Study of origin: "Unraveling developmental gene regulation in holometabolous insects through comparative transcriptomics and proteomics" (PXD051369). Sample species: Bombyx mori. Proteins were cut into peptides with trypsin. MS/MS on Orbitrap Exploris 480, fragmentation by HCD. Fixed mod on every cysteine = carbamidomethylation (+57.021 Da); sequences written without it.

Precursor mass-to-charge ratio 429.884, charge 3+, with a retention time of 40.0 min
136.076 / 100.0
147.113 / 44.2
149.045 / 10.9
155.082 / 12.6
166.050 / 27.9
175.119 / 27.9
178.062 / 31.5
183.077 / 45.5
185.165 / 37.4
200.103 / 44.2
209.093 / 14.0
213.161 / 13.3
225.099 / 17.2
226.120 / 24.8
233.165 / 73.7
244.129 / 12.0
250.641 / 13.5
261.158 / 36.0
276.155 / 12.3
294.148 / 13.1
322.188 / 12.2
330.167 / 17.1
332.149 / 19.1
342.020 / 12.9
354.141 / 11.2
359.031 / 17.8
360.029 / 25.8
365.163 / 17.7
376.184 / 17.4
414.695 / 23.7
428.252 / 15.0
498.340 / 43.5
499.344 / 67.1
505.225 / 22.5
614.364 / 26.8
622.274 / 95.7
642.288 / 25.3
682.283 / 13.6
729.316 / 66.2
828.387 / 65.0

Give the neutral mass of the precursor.
Using (m/z − 1.00728) × 3, the mass is 1286.630 Da.

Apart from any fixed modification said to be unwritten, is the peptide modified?
No modifications to list.

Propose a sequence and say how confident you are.
AQFIVSHEGGDK
Match confidence: secure, 99%
Other candidates: none found

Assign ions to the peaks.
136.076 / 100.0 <unassigned>
147.113 / 44.2 <y1>
149.045 / 10.9 <unassigned>
155.082 / 12.6 <unassigned>
166.050 / 27.9 <unassigned>
175.119 / 27.9 <unassigned>
178.062 / 31.5 <unassigned>
183.077 / 45.5 <b2-17>
185.165 / 37.4 <unassigned>
200.103 / 44.2 <b2>
209.093 / 14.0 <unassigned>
213.161 / 13.3 <unassigned>
225.099 / 17.2 <unassigned>
226.120 / 24.8 <unassigned>
233.165 / 73.7 <unassigned>
244.129 / 12.0 <y2-18>
250.641 / 13.5 <unassigned>
261.158 / 36.0 <unassigned>
276.155 / 12.3 <unassigned>
294.148 / 13.1 <unassigned>
322.188 / 12.2 <unassigned>
330.167 / 17.1 <unassigned>
332.149 / 19.1 <unassigned>
342.020 / 12.9 <unassigned>
354.141 / 11.2 <int. SHE>
359.031 / 17.8 <unassigned>
360.029 / 25.8 <unassigned>
365.163 / 17.7 <y7^2+>
376.184 / 17.4 <y4>
414.695 / 23.7 <y8^2+>
428.252 / 15.0 <unassigned>
498.340 / 43.5 <unassigned>
499.344 / 67.1 <unassigned>
505.225 / 22.5 <y5>
614.364 / 26.8 <unassigned>
622.274 / 95.7 <unassigned>
642.288 / 25.3 <y6>
682.283 / 13.6 <unassigned>
729.316 / 66.2 <y7>
828.387 / 65.0 <y8>

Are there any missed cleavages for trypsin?
No.

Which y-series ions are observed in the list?
y1, y4, y5, y6, y7 and y8.

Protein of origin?
Lipocalin/cytosolic fatty-acid binding domain-containing protein (A0A8R2R486), residues 103 to 114.

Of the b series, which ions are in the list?
b2.